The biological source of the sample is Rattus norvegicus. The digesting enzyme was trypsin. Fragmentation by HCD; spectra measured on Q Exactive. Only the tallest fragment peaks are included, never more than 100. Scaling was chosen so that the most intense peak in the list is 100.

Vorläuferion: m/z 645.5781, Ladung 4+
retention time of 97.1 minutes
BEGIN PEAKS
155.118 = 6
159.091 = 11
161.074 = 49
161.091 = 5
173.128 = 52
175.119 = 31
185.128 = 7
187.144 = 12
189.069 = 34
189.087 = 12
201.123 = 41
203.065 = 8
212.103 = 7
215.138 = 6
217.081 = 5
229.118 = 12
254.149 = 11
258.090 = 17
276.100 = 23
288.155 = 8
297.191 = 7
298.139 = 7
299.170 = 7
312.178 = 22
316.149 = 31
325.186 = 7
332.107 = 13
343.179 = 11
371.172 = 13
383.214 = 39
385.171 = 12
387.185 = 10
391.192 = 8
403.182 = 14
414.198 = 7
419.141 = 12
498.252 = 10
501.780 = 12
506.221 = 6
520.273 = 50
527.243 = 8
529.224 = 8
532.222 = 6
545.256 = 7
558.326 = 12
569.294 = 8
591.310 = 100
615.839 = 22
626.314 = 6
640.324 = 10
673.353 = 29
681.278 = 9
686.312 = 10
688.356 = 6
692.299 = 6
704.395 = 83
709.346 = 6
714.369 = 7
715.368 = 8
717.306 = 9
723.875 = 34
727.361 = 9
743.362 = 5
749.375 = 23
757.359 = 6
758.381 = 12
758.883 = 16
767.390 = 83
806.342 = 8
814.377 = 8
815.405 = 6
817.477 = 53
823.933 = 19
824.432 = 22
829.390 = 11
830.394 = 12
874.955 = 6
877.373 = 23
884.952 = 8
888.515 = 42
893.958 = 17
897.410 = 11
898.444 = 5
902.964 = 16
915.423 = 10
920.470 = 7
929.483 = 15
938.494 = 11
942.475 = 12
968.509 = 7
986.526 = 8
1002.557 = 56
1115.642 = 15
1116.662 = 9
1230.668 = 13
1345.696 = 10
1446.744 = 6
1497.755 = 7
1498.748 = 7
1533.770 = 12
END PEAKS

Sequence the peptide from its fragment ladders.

For the precursor at m/z 645.5781 in charge state 4+, the neutral mass is 2578.283 Da.

Take water plus a proton (19.018) as the start and read the y series from the C-terminus:
y1 175.119: +156.101 = R
y2 312.178: +137.059 = H
y3 383.214: +71.036 = A
y4 520.273: +137.059 = H
y5 591.310: +71.037 = A
y6 704.395: +113.085 = L/I
y7 817.477: +113.082 = L/I
y8 888.515: +71.038 = A
y9 1002.557: +114.042 = N
y10 1115.642: +113.085 = L/I
y11 1230.668: +115.026 = D
y12 1345.696: +115.028 = D
y13 1446.744: +101.048 = T
y14 1533.770: +87.026 = S
Delta (MH+ - last y): 1045.52 = a gap that this step does not resolve

b fragments, read from the N-terminus, starting with one proton (1.007):
b2 189.069: +188.062 = possibly G + M, or S + T (order not shown)
b3 276.100: +87.031 = S

Between the cleavages of b 276.100 and y 1533.770, by the precursor mass: 770.43 = a gap that this step does not resolve

Putting the steps together: <gap 188.062>S<gap 770.43>STDDLNALLAHAHR. This is not a full sequence. Read L as L or I.

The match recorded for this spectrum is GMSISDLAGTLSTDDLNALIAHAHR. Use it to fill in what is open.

188.062: GM, 188.062 by calculation
770.43: ISDLAGTL, 770.417 by calculation
Calculated mass 2578.281 Da; observed 2578.283 Da.

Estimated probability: 99%
Peaks accounted for:
175.119  y1
312.178  y2
383.214  y3
520.273  y4
591.310  y5
704.395  y6
817.477  y7
888.515  y8
1002.557  y9
501.780  y9++
1115.642  y10
558.326  y10++
1230.668  y11
615.839  y11++
1345.696  y12
673.353  y12++
1446.744  y13
723.875  y13++
1533.770  y14
767.390  y14++
823.933  y15++
902.964  y17++
938.494  y18++
189.069  b2
276.100  b3
715.368  y13-NH3++
758.381  y14-H2O++
758.883  y14-NH3++
893.958  y17-H2O++
929.483  y18-H2O++
258.090  b3-H2O
371.172  b4-H2O
686.312  b7-H2O
757.359  b8-H2O
814.377  b9-H2O
915.423  b10-H2O
161.074  a2
161.091  int(ST-CO)
173.128  int(SI-CO)
185.128  int(LA)
187.144  int(TL-CO)
189.087  int(ST)
201.123  int(SI)
203.065  int(SD)
215.138  int(TL)
217.081  int(TD)
229.118  int(DL)
288.155  int(SIS)
298.139  int(ISD-H2O)
299.170  int(LNA)
316.149  int(ISD)
332.107  int(TDD)
387.185  int(SDLA)
403.182  int(SISD)
414.198  int(DLNA)
419.141  int(STDD)
824.432  y15++ isotope